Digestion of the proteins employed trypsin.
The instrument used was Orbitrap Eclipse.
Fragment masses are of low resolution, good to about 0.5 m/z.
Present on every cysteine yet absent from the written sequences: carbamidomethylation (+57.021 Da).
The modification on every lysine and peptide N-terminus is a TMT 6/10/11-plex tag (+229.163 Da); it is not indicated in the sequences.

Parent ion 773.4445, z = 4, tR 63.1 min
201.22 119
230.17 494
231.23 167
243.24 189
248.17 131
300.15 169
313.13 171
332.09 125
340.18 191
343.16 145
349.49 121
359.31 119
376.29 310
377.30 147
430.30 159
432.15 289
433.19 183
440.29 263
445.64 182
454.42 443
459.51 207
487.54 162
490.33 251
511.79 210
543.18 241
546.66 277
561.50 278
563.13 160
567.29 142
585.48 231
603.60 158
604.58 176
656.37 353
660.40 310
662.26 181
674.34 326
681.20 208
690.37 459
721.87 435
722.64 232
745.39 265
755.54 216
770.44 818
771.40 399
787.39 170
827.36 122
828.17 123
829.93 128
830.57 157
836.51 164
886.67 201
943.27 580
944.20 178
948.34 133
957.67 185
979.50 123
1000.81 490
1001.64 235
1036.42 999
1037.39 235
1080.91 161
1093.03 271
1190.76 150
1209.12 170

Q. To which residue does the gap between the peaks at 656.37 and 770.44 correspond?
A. A gap of 114.07 fits asparagine (N), residue mass 114.04.

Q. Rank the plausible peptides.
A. AEIINHLADLLTDQREEILLANK
ID confidence: near certain, 99%

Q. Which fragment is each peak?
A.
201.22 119 ?
230.17 494 ?
231.23 167 ?
243.24 189 ?
248.17 131 ?
300.15 169 ?
313.13 171 ?
332.09 125 ?
340.18 191 ?
343.16 145 ?
349.49 121 ?
359.31 119 ?
376.29 310 y1
377.30 147 ?
430.30 159 b2
432.15 289 ?
433.19 183 ?
440.29 263 ?
445.64 182 ?
454.42 443 b6^2+
459.51 207 ?
487.54 162 ?
490.33 251 y2
511.79 210 ?
543.18 241 ?
546.66 277 ?
561.50 278 ?
563.13 160 ?
567.29 142 ?
585.48 231 ?
603.60 158 ?
604.58 176 ?
656.37 353 b4
660.40 310 b10^2+
662.26 181 ?
674.34 326 y4
681.20 208 ?
690.37 459 ?
721.87 435 y10^2+
722.64 232 ?
745.39 265 ?
755.54 216 ?
770.44 818 b5
771.40 399 b5 M+1
787.39 170 y5
827.36 122 ?
828.17 123 ?
829.93 128 y12^2+
830.57 157 ?
836.51 164 ?
886.67 201 y13^2+
943.27 580 y14^2+
944.20 178 ?
948.34 133 ?
957.67 185 ?
979.50 123 ?
1000.81 490 y15^2+
1001.64 235 ?
1036.42 999 y16^2+
1037.39 235 ?
1080.91 161 ?
1093.03 271 ?
1190.76 150 ?
1209.12 170 b19^2+ or y19-18^2+